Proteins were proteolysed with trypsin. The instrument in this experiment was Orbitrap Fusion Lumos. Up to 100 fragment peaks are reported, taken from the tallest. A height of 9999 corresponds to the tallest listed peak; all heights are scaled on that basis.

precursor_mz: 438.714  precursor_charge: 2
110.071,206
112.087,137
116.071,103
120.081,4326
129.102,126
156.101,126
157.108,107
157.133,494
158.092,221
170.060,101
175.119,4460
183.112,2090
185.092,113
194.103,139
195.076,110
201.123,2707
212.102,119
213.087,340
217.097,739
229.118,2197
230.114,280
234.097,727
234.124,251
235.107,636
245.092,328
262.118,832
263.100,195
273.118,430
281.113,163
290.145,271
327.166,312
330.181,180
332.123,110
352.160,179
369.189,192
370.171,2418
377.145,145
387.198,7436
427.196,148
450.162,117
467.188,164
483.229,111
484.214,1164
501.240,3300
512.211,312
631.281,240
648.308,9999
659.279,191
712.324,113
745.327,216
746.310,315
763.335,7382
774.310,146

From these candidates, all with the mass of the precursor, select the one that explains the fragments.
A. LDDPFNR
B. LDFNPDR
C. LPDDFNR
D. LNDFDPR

(B)
Matched b and y ions: 4 for A, 7 for B, 2 for C and 3 for D.

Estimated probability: 0.99
Fragment annotation: 112.087: imm(R-NH3), 120.081: imm(F), 157.108: y1-H2O, 158.092: y1-NH3, 175.119: y1, 185.092: int(PD-CO), 201.123: a2, 212.102: int(NP), 213.087: int(PD), 229.118: b2, 234.124: int(FN-CO), 235.107: int(DF-CO), 262.118: int(FN), 263.100: int(DF), 273.118: y2-NH3, 290.145: y2, 369.189: y3-H2O, 370.171: y3-NH3, 377.145: int(DFN), 387.198: y3, 483.229: y4-H2O, 484.214: y4-NH3, 501.240: y4, 631.281: y5-NH3, 648.308: y5, 745.327: y6-H2O, 746.310: y6-NH3, 763.335: y6